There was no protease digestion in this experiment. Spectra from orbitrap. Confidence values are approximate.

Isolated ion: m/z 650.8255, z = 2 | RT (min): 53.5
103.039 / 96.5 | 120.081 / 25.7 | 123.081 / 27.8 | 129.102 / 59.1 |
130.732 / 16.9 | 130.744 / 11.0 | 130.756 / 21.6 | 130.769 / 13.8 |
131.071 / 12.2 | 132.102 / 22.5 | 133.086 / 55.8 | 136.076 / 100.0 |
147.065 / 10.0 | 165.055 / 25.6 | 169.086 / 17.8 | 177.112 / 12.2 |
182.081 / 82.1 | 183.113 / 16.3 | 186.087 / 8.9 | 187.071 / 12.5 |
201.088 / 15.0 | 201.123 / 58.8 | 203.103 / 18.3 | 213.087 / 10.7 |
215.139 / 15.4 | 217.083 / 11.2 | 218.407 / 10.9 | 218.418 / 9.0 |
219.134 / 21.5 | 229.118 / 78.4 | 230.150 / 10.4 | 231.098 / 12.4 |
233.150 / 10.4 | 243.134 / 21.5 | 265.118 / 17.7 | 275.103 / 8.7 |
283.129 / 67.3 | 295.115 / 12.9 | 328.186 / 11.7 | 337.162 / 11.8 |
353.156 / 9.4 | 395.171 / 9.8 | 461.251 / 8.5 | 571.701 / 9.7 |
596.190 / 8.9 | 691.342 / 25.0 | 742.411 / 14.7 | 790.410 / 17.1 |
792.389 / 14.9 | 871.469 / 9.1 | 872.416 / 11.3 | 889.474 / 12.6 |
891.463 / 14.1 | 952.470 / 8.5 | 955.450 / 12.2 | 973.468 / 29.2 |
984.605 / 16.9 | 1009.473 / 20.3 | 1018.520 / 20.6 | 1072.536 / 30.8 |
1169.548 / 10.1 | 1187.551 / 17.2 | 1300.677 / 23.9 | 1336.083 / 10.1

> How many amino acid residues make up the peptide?
Peptide length = 11 residues.

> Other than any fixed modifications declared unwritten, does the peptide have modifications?
No, none to report.

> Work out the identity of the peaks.
y1 at 182.08 | y2 at 283.13 | y7 at 872.42 | y8 at 973.47 | y9 at 1072.54 | y10 at 1187.55 | b2 at 229.12 | b3 at 328.19 | b7 at 742.41 | b8 at 889.47 | b9 at 1018.52 | y2-H2O at 265.12 | y8-H2O at 955.45 | y10-H2O at 1169.55 | b8-H2O at 871.47 | a2 at 201.12 | internal GQ at 186.09 | internal ET-CO at 203.10 | internal ET-H2O at 213.09 | internal TK at 230.15 | internal ET at 231.10 | internal KGQF at 461.25 | immonium F at 120.08 | immonium Y at 136.08

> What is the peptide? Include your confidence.
#1 IDVTKGQFETY (high)

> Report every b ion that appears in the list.
b2, b3, b7, b8 and b9.

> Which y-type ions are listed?
y1, y2, y7, y8, y9 and y10.

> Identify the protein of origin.
Acid ceramidase (ASAH1, Q13510), residues 374 to 384.